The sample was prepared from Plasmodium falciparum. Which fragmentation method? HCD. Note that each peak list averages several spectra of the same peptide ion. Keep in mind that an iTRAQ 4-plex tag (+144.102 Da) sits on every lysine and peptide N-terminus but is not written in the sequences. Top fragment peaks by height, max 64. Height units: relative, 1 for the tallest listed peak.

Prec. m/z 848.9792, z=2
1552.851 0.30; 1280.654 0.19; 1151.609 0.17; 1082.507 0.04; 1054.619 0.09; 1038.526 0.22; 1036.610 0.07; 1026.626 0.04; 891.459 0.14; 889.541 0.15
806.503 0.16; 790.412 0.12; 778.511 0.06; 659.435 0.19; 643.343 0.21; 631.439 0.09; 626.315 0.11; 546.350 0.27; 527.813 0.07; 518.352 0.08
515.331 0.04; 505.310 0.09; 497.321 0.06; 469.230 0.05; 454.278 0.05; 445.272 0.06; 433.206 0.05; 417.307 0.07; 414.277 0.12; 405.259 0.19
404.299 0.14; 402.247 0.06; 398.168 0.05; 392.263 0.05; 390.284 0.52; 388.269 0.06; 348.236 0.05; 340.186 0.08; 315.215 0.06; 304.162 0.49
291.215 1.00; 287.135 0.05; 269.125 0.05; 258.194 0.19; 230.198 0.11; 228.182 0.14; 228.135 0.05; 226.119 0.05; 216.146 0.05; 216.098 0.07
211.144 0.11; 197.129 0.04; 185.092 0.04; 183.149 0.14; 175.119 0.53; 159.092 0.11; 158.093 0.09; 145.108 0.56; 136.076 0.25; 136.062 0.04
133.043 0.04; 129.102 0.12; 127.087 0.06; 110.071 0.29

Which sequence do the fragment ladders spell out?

Neutral mass 1695.944 Da (precursor m/z 848.9792, 2+).

y ladder (C-terminus first), start = water + proton (19.018):
y1 175.119: +156.101 = R
y2 304.162: +129.043 = E
y3 433.206: +129.044 = E
y5 643.343: +210.137 = tentatively L/I + P, order unknown
y6 790.412: +147.069 = F
y7 891.459: +101.047 = T
y8 1038.526: +147.067 = F
y9 1151.609: +113.083 = L/I
y10 1280.654: +129.045 = E
Subtracting the last y ion from MH+: 416.30 = K(+144.10) with the terminal +144.10

b series, read from the N-terminus, beginning at a proton (1.007):
b1 417.307: +416.300 = K(+144.10) with the terminal +144.10
b2 546.350: +129.043 = E
b3 659.435: +113.085 = L/I
b4 806.503: +147.068 = F
b6 1054.619: +248.116 = tentatively F + T, order unknown

These singly charged ions give only part of the sequence: KELFTF{210.137}EER. L = Leu or Ile.

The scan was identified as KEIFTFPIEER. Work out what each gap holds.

Gap 210.137 -> PI (210.137)
The peptide's calculated mass is 1695.944 Da.

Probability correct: 99%
Annotation:
145.11  whole tag
158.09  y1-17
175.12  y1
183.15  internal PI-28
211.14  internal PI
287.14  y2-17
304.16  y2
340.19  internal PIE
417.31  b1
433.21  y3
445.27  b5-18^2+
454.28  b5^2+
469.23  internal PIEE
518.35  a2
527.81  b6^2+
546.35  b2
626.32  y5-17
631.44  a3
643.34  y5
659.44  b3
778.51  a4
790.41  y6
806.50  b4
889.54  b5-18
891.46  y7
1026.63  a6
1036.61  b6-18
1038.53  y8
1054.62  b6
1151.61  y9
1280.65  y10